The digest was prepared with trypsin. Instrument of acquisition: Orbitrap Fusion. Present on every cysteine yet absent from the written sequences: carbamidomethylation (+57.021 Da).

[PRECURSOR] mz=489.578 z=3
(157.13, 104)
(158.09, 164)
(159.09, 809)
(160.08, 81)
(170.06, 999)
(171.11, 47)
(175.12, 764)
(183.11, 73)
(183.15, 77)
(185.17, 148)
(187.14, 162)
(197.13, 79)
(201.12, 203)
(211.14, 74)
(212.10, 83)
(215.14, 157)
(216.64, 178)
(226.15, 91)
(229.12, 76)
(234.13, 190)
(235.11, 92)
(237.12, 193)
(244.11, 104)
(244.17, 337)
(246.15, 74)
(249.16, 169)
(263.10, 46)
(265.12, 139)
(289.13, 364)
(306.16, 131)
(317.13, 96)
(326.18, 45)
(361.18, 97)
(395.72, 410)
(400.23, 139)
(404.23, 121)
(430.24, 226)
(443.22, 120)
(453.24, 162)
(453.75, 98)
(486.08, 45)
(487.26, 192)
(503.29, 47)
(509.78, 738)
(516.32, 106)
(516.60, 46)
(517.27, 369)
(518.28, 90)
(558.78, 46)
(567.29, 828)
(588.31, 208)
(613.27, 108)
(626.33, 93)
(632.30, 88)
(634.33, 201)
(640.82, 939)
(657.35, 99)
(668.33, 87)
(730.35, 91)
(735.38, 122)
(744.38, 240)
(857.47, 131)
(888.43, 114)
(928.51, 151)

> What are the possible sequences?
WFDLDRFSGPAR (0.99)

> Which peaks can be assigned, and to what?
y11^2 = 640.82, y10^2 = 567.29, immonium W = 159.09, y1 = 175.12, y9^2 = 509.78, y7^2 = 395.72, internal DL-CO = 201.12, y6 = 634.33, y5 = 487.26, y1-NH3 = 158.09, y4 = 400.23, a2 = 306.16, y8-NH3 = 888.43, internal FS = 235.11, y11-NH3^2 = 632.30, internal DL = 229.12, y2 = 246.15, internal FD = 263.10, y10-NH3^2 = 558.78, y3-NH3 = 326.18

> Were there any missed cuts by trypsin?
Cleavage did not occur after R6; the total is 1.

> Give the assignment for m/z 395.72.
The ion observed at m/z 395.72 is y7^2. It represents the last 7 residues (RFSGPAR), charge 2+.

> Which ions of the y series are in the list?
y1, y2, y4, y5, y6, y7, y9, y10 and y11.